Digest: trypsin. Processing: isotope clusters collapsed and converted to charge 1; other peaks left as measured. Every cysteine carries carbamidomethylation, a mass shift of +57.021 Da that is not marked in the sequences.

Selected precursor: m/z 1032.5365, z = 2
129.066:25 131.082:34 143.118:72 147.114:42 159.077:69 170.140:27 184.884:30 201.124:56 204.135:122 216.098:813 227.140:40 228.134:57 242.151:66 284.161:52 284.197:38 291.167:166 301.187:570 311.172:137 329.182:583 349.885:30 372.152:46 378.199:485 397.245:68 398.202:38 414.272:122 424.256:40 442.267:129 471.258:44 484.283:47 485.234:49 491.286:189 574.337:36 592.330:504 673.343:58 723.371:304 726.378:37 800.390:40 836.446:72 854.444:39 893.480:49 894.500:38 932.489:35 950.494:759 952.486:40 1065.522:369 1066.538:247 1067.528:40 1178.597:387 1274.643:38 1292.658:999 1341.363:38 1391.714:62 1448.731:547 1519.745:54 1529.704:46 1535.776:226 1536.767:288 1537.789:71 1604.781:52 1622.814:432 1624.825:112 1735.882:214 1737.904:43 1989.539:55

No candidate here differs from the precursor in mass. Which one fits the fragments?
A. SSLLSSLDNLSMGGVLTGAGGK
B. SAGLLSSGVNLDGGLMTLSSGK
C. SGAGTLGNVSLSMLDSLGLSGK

SAGLLSSGVNLDGGLMTLSSGK, labeled B. How many b and y ions does each candidate match? 2 for A, 23 for B and 4 for C.

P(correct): 0.99
Peak annotations: {"129.066": "int. AG", "131.082": "a2", "147.114": "y1", "159.077": "b2", "201.124": "int. LS", "204.135": "y2", "216.098": "b3", "228.134": "int. NL", "242.151": "int. AGL", "284.197": "int. GLL", "291.167": "y3", "301.187": "a4", "311.172": "b4-H2O", "329.182": "b4", "378.199": "y4", "414.272": "a5", "424.256": "b5-H2O", "442.267": "b5", "491.286": "y5", "592.330": "y6", "673.343": "b8", "723.371": "y7", "836.446": "y8", "893.480": "y9", "932.489": "y10-H2O", "950.494": "y10", "1065.522": "y11", "1178.597": "y12", "1274.643": "y13-H2O", "1292.658": "y13", "1391.714": "y14", "1448.731": "y15", "1535.776": "y16", "1536.767": "y16 13C", "1604.781": "y17-H2O", "1622.814": "y17", "1735.882": "y18"}